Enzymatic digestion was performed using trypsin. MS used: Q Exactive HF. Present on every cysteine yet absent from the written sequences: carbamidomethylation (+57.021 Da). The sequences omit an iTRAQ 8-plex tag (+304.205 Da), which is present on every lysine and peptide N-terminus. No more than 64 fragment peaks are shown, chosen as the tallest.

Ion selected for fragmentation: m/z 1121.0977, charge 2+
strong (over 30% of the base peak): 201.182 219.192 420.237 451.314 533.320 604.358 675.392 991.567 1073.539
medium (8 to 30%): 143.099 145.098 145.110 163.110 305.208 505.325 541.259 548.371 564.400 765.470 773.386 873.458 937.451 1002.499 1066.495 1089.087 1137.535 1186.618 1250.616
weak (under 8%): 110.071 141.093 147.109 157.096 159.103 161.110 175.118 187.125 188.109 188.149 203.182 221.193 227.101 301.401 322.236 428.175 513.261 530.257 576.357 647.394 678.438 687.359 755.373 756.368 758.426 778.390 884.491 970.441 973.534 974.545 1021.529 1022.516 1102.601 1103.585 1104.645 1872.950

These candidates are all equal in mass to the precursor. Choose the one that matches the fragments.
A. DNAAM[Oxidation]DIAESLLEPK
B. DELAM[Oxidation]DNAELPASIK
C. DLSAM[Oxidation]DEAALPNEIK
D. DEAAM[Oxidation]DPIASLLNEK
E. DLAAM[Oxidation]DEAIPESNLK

DLAAM[Oxidation]DEAIPESNLK (E). Matched fragment ions of the b and y series: 3 for A, 3 for B, 4 for C, 2 for D and 14 for E.

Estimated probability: 99%
Peaks accounted for:
internal-PE	227.101
intact tag	305.208
b1+	420.237
internal-PESN	428.175
y1+	451.314
a2+	505.325
b2+	533.320
internal-PESNL	541.259
y2+	564.400
a3+	576.357
b3+	604.358
a4+	647.394
b4+	675.392
y3+	678.438
b5-CH4SO+	758.426
y4+	765.470
b6-CH4SO+	873.458
b6+	937.451
y6-NH3+	974.545
y6+	991.567
b7-CH4SO+	1002.499
b7+	1066.495
b8-CH4SO+	1073.539
precursor-CH4SO++	1089.087
y7+	1104.645
b8+	1137.535
b9-CH4SO+	1186.618
b9+	1250.616